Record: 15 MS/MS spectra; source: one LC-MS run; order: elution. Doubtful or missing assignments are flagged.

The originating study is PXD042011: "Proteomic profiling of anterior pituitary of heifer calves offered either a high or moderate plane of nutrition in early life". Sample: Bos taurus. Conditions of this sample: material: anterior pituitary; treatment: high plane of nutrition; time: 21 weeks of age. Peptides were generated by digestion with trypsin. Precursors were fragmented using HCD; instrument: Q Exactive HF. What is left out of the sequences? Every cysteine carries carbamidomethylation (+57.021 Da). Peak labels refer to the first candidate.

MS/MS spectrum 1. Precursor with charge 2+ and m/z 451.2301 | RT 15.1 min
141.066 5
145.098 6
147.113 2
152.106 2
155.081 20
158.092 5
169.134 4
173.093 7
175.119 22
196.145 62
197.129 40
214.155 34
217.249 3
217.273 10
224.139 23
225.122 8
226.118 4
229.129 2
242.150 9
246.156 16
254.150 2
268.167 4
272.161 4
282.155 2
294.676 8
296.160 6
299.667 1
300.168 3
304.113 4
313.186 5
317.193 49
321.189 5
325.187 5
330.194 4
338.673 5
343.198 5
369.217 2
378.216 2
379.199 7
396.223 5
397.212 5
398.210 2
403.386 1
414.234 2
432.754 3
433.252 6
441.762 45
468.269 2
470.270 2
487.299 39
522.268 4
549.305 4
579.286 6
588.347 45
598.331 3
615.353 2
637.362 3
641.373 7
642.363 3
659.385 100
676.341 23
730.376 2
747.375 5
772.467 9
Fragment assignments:
m/z 175.119: y1
m/z 522.268: y4
m/z 579.286: y5
m/z 676.341: y6
m/z 338.673: y6^2
m/z 747.375: y7
m/z 155.081: b2
m/z 226.118: b3
m/z 158.092: y1-NH3
Proposed peptide: GPAPGPSYR (good, 90%)
Share of listed intensity explained: 13%
Bonds covered: 5 of 8
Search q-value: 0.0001
Protein match: Secretogranin-1 (CHGB, P23389)
Organism: Bos taurus

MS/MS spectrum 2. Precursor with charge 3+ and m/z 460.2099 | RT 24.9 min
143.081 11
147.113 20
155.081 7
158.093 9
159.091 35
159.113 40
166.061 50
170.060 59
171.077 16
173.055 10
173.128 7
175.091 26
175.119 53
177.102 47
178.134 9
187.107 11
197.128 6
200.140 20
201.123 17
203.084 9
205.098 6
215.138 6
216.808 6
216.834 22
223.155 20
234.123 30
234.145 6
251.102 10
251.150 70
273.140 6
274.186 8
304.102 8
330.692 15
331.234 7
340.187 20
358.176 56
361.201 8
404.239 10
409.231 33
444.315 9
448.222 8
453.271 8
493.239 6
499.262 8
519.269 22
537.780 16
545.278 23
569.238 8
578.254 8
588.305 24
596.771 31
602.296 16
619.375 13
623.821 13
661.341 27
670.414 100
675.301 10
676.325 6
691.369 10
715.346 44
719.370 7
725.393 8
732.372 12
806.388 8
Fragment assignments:
m/z 175.119: y1
m/z 361.201: y2
m/z 519.269: y4
m/z 596.771: y10^2
m/z 158.093: y1-NH3
m/z 159.091: immonium W
Proposed peptide: WGDRDTEGTWR (good, 90%)
Share of listed intensity explained: 13%
Bonds covered: 4 of 10
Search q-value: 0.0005
Protein match: Eukaryotic translation initiation factor 3 subunit A (EIF3A, A0AAA9S6A7)
Organism: Bos taurus

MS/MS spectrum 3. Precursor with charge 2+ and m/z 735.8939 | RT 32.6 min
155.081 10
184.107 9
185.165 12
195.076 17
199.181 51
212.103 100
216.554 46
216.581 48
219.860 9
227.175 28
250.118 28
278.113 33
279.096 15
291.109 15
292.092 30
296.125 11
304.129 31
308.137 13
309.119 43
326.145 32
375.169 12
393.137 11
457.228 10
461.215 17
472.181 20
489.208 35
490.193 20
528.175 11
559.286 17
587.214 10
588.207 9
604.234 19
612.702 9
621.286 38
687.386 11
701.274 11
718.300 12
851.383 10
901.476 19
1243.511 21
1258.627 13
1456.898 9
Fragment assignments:
m/z 559.286: y5
m/z 687.386: y6
m/z 901.476: y8
m/z 1258.627: y11
m/z 457.228: b4
m/z 185.165: a2
Proposed peptide: VIDELDVKPEGTR (good, 90%)
Share of listed intensity explained: 9%
Bonds covered: 5 of 12
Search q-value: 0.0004
Protein match: Collagen alpha-3(VI) chain (COL6A3, E1BB91)
Organism: Bos taurus

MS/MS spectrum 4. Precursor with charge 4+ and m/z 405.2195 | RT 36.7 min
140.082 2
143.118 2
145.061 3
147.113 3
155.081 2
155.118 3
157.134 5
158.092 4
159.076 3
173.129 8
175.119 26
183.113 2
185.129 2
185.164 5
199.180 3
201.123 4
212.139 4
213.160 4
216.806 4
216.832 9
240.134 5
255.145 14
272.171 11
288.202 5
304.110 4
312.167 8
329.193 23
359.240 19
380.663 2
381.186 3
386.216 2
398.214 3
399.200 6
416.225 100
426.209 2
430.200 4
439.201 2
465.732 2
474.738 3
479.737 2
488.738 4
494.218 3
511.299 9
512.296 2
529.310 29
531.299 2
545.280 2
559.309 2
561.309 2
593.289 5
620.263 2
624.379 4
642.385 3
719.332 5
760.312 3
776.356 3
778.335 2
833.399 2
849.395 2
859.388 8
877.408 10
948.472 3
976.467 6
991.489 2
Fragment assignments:
m/z 175.119: y1
m/z 529.310: y4
m/z 642.385: y5
m/z 877.408: b8
m/z 439.201: b8^2
m/z 976.467: b9
m/z 488.738: b9^2
m/z 545.280: b10^2
m/z 158.092: y1-NH3
m/z 511.299: y4-H2O
m/z 624.379: y5-H2O
m/z 859.388: b8-H2O
m/z 430.200: b8-H2O^2
m/z 479.737: b9-H2O^2
m/z 948.472: a9
Proposed peptide: RTSNETTSVLEPKR (good, 90%)
Share of listed intensity explained: 27%
Bonds covered: 4 of 13
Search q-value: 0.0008

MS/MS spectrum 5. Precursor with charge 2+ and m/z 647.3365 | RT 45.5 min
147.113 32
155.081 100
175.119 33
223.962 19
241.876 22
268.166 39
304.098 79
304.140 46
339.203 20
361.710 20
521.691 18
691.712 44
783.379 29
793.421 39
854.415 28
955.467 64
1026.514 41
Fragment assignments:
m/z 147.113: y1
m/z 783.379: y7
m/z 854.415: y8
m/z 955.467: y9
m/z 1026.514: y10
m/z 155.081: b2
m/z 268.166: b3
m/z 339.203: b4
Proposed peptide: GPLATAFSSSEVK (firm, 99%)
Share of listed intensity explained: 53%
Bonds covered: 6 of 12
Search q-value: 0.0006
Protein match: Centromere/kinetochore protein zw10 homolog (ZW10, A0AAF6DLP6)
Organism: Bos taurus

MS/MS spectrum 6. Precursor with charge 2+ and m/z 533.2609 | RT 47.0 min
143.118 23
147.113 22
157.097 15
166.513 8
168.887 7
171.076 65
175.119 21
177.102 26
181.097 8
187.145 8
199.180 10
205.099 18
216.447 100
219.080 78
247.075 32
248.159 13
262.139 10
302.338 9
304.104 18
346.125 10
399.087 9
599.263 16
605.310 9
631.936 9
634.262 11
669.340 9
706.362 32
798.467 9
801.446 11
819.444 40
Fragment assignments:
m/z 147.113: y1
m/z 248.159: y2
m/z 605.310: y5
m/z 706.362: y6
m/z 819.444: y7
m/z 247.075: b2
m/z 219.080: a2
m/z 346.125: int. TDE
Proposed peptide: DMLTDEITK (firm, 99%)
Share of listed intensity explained: 36%
Bonds covered: 5 of 8
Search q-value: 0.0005
Protein match: Focadhesin (FOCAD, A0A3Q1MN26)
Organism: Bos taurus

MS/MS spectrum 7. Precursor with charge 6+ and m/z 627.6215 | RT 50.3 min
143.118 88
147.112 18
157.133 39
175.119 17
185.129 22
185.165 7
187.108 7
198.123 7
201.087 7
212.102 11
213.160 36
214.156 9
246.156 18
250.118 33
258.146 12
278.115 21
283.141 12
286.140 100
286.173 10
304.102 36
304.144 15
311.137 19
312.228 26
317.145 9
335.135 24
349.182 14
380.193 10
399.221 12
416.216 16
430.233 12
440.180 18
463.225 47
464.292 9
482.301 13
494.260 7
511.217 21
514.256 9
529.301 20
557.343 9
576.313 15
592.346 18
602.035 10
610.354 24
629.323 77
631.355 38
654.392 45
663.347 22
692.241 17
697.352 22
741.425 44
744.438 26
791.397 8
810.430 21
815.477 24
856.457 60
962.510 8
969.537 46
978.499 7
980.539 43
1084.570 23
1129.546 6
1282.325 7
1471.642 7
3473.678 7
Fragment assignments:
m/z 175.119: y1
m/z 349.182: y3
m/z 463.225: y4
m/z 576.313: y5
m/z 663.347: y6
m/z 791.397: y7
m/z 185.129: b2
m/z 157.133: a2
Proposed peptide: ALATLNHPNIVHYHNCWDGHDYDPEQSLNSSR (tentative, 60%); something unlisted (tentative, 40%)

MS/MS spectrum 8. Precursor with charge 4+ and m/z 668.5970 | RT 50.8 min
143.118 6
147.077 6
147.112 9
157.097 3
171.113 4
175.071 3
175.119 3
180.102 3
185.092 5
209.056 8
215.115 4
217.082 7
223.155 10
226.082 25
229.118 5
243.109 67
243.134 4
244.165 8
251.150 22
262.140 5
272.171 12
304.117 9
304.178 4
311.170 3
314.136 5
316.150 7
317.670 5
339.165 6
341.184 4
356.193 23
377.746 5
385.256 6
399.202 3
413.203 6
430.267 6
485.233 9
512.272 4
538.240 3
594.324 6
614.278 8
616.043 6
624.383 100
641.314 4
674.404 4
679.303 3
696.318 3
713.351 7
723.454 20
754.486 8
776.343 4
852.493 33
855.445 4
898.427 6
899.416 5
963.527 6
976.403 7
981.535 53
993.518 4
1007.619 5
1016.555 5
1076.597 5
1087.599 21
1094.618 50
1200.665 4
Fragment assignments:
m/z 147.112: y1
m/z 430.267: y4
m/z 754.486: y7
m/z 377.746: y7^2
m/z 1007.619: y10
m/z 674.404: y13^2
m/z 993.518: y18^2
m/z 175.071: b2
m/z 147.077: a2
Proposed peptide: SSPSEVVEFTTCPDKPGVPVKPSVK (good, 90%)
Share of listed intensity explained: 7%
Bonds covered: 7 of 24
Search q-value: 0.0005
Protein match: Fibronectin type-III domain-containing protein 3A (FNDC3A, A0A3Q1LW57)
Organism: Bos taurus
Likely interfering peptide: NQLEEVPAALPR/2 at m/z 668.87, with y1 175.119, b2 243.109, y2 272.171, b3 356.193, y3 385.256, b4 485.233, b5 614.278, y6 624.383, b6 713.351, y7 723.454, y8 852.493, y9 981.535, y10 1094.618

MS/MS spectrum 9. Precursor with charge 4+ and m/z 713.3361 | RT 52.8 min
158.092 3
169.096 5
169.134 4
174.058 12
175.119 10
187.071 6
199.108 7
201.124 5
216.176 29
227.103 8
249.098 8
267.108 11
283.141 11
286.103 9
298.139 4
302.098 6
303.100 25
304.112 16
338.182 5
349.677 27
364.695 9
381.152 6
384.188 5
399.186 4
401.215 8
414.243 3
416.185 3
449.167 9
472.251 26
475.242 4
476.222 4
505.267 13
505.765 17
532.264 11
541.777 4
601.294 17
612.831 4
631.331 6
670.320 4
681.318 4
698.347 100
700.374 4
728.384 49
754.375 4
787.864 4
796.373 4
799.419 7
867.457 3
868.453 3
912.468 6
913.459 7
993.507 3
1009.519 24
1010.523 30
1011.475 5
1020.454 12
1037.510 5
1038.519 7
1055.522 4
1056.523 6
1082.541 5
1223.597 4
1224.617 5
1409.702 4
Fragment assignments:
m/z 175.119: y1
m/z 401.215: y3
m/z 472.251: y4
m/z 601.294: y5
m/z 698.347: y6
m/z 349.677: y6^2
m/z 267.108: b2
m/z 381.152: b3
m/z 796.373: b13^2
m/z 1020.454: b17^2
m/z 158.092: y1-NH3
m/z 384.188: y3-NH3
m/z 681.318: y6-NH3
m/z 249.098: b2-H2O
m/z 476.222: b4-H2O
m/z 787.864: b13-NH3^2
m/z 298.139: int. PEA
m/z 302.098: int. EDG
m/z 449.167: int. FGED
Proposed peptide: EHNIKKEDGTFYEFGEDIPEAPER (good, 90%)
Share of listed intensity explained: 39%
Bonds covered: 9 of 23
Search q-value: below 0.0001

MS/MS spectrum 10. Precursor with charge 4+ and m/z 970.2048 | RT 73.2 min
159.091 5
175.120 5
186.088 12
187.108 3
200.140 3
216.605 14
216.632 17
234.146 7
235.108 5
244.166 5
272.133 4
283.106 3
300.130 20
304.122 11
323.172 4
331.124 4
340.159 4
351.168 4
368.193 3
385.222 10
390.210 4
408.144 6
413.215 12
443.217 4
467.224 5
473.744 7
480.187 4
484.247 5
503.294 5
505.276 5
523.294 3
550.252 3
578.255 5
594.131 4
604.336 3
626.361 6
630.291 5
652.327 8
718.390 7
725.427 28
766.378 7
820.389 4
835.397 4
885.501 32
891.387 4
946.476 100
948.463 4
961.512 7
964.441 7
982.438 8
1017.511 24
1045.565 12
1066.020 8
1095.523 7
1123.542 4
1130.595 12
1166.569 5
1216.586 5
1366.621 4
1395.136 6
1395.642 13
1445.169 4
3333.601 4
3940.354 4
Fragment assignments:
m/z 234.146: y2
m/z 505.276: y4
m/z 604.336: y5
m/z 1017.511: y17^2
m/z 1066.020: y18^2
m/z 1366.621: y23^2
m/z 1395.136: y24^2
m/z 186.088: b2
m/z 300.130: b3
m/z 413.215: b4
m/z 484.247: b5
m/z 891.387: b8
m/z 766.378: y13-NH3^2
m/z 283.106: b3-NH3
m/z 467.224: b5-NH3
m/z 630.291: b6-NH3
m/z 272.133: a3
m/z 385.222: a4
m/z 408.144: int. YED
m/z 443.217: int. EDVV
m/z 159.091: immonium W
m/z 1395.642: y24^2+i
Proposed peptide: ANNIAYEDVVGGEDWNPVEEKIESQTQEEVRDSK (good, 90%)
Share of listed intensity explained: 31%
Bonds covered: 12 of 33
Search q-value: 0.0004
Protein match: Secretogranin-2 (SCG2, P20616)
Organism: Bos taurus

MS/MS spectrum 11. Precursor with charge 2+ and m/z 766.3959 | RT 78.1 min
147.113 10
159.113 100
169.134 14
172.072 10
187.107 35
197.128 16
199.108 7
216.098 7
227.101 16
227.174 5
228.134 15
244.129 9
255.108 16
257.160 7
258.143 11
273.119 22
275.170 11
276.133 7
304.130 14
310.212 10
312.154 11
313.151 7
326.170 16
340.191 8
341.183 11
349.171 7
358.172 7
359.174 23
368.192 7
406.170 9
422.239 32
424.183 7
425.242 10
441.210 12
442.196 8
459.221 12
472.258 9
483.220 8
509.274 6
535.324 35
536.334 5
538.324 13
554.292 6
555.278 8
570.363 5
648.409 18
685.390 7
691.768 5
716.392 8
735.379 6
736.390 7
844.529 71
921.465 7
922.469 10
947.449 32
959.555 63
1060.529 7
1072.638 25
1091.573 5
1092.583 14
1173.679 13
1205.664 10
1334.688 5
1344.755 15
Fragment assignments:
m/z 147.113: y1
m/z 368.192: y6^2
m/z 947.449: y8
m/z 1060.529: y9
m/z 228.134: b2
m/z 359.174: b3
m/z 472.258: b4
Proposed peptide: LNMLIPDSDLCLK (good, 90%)
Share of listed intensity explained: 11%
Bonds covered: 6 of 12
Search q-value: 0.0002
Protein match: GDNF family receptor alpha-3 (GFRA3, A0AAF6DMG7)
Organism: Bos taurus
Likely interfering peptide: SVGNTIDPVILFQK/2 at m/z 765.93, with b2 187.107, b3 244.129, y2 275.170, b4 358.172, y3 422.239, b5 459.221, y4 535.324, y5 648.409, y7 844.529, y8 959.555, y9 1072.638, y10 1173.679, y12 1344.755

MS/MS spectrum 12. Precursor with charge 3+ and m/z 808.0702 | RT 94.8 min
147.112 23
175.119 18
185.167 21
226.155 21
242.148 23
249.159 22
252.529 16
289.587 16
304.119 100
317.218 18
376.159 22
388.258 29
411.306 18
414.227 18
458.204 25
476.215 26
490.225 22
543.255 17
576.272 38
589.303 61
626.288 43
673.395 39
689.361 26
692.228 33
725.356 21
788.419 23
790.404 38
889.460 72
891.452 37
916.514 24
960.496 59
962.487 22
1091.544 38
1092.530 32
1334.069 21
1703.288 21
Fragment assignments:
m/z 147.112: y1
m/z 317.218: y3
m/z 388.258: y4
m/z 673.395: y7
m/z 788.419: y8
m/z 889.460: y9
m/z 960.496: y10
m/z 1091.544: y11
m/z 476.215: b5
m/z 589.303: b6
m/z 458.204: b5-H2O
m/z 543.255: int. PNSPF
Proposed peptide: FGGVDIPNSPFTVMATDGEVAAVK (good, 90%)
Share of listed intensity explained: 39%
Bonds covered: 10 of 23
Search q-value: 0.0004
Protein match: Filamin B (FLNB, E1BKX7)
Organism: Bos taurus

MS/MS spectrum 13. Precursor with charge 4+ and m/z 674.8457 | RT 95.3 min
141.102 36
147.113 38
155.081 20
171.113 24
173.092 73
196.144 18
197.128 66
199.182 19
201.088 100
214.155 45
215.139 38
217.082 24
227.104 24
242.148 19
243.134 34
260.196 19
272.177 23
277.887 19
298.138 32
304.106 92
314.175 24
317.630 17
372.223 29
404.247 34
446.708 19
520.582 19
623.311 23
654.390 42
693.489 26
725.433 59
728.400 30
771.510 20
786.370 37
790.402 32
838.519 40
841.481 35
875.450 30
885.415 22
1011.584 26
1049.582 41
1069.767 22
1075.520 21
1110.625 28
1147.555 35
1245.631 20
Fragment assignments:
m/z 147.113: y1
m/z 260.196: y2
m/z 404.247: y4
m/z 654.390: y6
m/z 725.433: y7
m/z 838.519: y8
m/z 1110.625: y11
m/z 242.148: b2
m/z 885.415: b15-H2O^2
m/z 214.155: a2
Proposed peptide: QLSEGWRPCEVLMSNALAHLSGLK (good, 90%)
Share of listed intensity explained: 23%
Bonds covered: 8 of 23
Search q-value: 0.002
Protein match: Lysosomal alpha-mannosidase (MAN2B1, Q29451)
Organism: Bos taurus
Likely interfering peptide: LHSGDLYPEAVLFTYIGK/3 at m/z 675.03, with b6 623.311, y6 728.400, b7 786.370, y7 841.481, y9 1011.584

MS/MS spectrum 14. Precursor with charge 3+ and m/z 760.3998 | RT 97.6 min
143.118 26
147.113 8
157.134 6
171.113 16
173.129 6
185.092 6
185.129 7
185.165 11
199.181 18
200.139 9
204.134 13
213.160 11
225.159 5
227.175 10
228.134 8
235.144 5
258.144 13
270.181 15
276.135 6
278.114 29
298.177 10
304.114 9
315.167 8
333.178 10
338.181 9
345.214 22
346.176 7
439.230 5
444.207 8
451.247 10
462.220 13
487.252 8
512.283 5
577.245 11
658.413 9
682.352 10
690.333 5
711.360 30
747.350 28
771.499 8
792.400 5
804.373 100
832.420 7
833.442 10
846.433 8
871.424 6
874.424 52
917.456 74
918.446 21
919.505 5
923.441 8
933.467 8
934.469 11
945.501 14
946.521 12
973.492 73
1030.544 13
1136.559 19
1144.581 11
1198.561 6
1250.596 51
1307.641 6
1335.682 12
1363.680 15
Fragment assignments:
m/z 147.113: y1
m/z 345.214: y3
m/z 658.413: y6
m/z 771.499: y7
m/z 185.129: b2
m/z 792.400: b7
m/z 923.441: b8
m/z 462.220: b8^2
m/z 1198.561: b10
m/z 270.181: y5-H2O^2
m/z 157.134: a2
Proposed peptide: IALDHNQMFQYFITIVPTK (good, 90%)
Share of listed intensity explained: 11%
Bonds covered: 8 of 18
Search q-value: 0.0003
Protein match: Endoplasmic reticulum-Golgi intermediate compartment protein (ERGIC2, Q0IIJ1)
Organism: Bos taurus
Likely interfering peptide: RFFPYYVYNIIGGLDEEGK/3 at m/z 760.72, with y2 204.134, y3 333.178, b3 451.247, y5 577.245, y6 690.333, b5 711.360, y7 747.350, y8 804.373, b6 874.424, y9 917.456, b7 973.492, y10 1030.544, b8 1136.559, y11 1144.581, b9 1250.596, y12 1307.641, b10 1363.680

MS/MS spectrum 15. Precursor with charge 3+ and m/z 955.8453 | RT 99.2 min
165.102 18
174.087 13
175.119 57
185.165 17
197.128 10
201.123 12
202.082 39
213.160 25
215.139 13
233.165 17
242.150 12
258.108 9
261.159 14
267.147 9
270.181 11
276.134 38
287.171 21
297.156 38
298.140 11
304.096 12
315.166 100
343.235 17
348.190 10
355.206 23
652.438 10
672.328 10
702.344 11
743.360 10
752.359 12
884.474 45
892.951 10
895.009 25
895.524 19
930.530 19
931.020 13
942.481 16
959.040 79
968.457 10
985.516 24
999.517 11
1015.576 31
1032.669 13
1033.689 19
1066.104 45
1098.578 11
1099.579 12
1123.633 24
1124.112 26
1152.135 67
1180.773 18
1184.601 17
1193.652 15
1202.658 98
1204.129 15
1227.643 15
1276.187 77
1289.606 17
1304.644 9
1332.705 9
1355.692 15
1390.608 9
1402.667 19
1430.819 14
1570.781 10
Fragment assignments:
m/z 175.119: y1
m/z 895.009: y15^2
m/z 930.530: y16^2
m/z 959.040: y17^2
m/z 1015.576: y18^2
m/z 1066.104: y19^2
m/z 1152.135: y21^2
m/z 1202.658: y22^2
m/z 1276.187: y23^2
m/z 202.082: b2
m/z 315.166: b3
m/z 1193.652: y22-H2O^2
m/z 297.156: b3-H2O
m/z 298.140: b3-NH3
m/z 174.087: a2
m/z 287.171: a3
m/z 185.165: int. LV-CO
m/z 197.128: int. TL-H2O
m/z 201.123: int. SL
m/z 213.160: int. LV
m/z 215.139: int. TL
m/z 233.165: int. LF-CO
m/z 242.150: int. LGA
m/z 261.159: int. LF
m/z 276.134: int. QF
m/z 348.190: int. SLF
Proposed peptide: NSLFTGDTLGAGQFSFQRPLLVLIDR (good, 90%)
Share of listed intensity explained: 61%
Bonds covered: 10 of 25
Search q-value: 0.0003
Protein match: Sec1 family domain-containing protein 1 (SCFD1, A0AAA9RXC4)
Organism: Bos taurus